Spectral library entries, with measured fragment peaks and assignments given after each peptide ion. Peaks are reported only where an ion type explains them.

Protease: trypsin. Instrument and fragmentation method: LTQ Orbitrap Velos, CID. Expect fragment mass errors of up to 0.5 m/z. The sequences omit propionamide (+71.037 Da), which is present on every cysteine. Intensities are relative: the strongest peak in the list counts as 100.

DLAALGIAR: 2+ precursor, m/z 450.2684
201.05	30	a2
229.07	31	b2
246.20	13	y2
300.11	26	b3
359.28	10	y3
371.15	48	b4
416.26	96	y4
417.06	6	y4 isotope
440.93	100	precursor-H2O++
456.28	6	a5
484.25	79	b5
485.32	7	b5 isotope
529.32	49	y5
530.32	6	y5 isotope
541.35	14	b6
600.35	45	y6
671.43	84	y7
672.42	8	y7 isotope
725.42	7	b8
767.44	29	y8-NH3
768.47	6	y8-NH3 isotope
Certainty: almost certain, 99%

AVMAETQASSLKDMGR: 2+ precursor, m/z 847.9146
363.16	50	y3
373.19	6	b4
478.25	23	y4
479.17	5	y4 isotope
502.37	6	b5
585.48	8	b6-H2O
597.58	17	y11++
603.46	6	b6
606.39	27	y5
662.19	15	y12++
697.53	41	y13++
713.46	8	b7-H2O
719.47	15	y6
720.43	6	y6 isotope
731.43	7	b7
763.10	100	y14++
802.48	14	b8
806.47	31	y7
807.56	12	y7 isotope
812.65	13	y15++
839.24	68	precursor-H2O++
893.54	70	y8
894.52	28	y8 isotope
946.57	7	y9-H2O
958.64	6	b10-H2O
964.56	65	y9
965.54	34	y9 isotope
1071.59	10	b11-H2O
1075.65	11	y10-NH3
1092.63	38	y10
1093.74	19	y10 isotope
1193.70	44	y11
1194.69	32	y11 isotope
1322.80	20	y12
1323.79	16	y12 isotope
1332.69	39	b13
1333.72	25	b13 isotope
1393.88	12	y13
1394.81	10	y13 isotope
Certainty: almost certain, 99%

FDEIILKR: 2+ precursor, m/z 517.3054
175.07	12	y1
235.06	15	a2
263.10	34	b2
303.19	15	y2
386.38	88	y6++
392.16	43	b3
416.26	55	y3
417.32	11	y3 isotope
443.93	51	y7++
487.18	7	b4-H2O
505.36	46	b4
508.18	36	precursor-H2O++
529.41	100	y4
530.41	24	y4 isotope
600.34	30	b5-H2O
618.39	22	b5
619.41	11	b5 isotope
642.50	51	y5
643.51	17	y5 isotope
771.55	49	y6
772.55	22	y6 isotope
886.53	12	y7
Certainty: almost certain, 99%

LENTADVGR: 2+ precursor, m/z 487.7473
175.17	1	y1
215.11	12	a2 or y2-NH3
232.10	5	y2
243.10	21	b2
331.21	6	y3
357.38	14	b3
358.24	2	b3 isotope
431.29	3	y8++
440.26	3	b4-H2O
446.29	19	y4
458.24	8	b4
478.85	100	precursor-H2O++
511.27	4	b5-H2O
517.31	19	y5
529.34	7	b5
618.36	14	y6
644.27	6	b6
714.44	8	y7-H2O
726.37	3	b7-NH3
732.43	77	y7
733.42	7	y7 isotope
743.43	3	b7
861.56	3	y8
Certainty: almost certain, 99%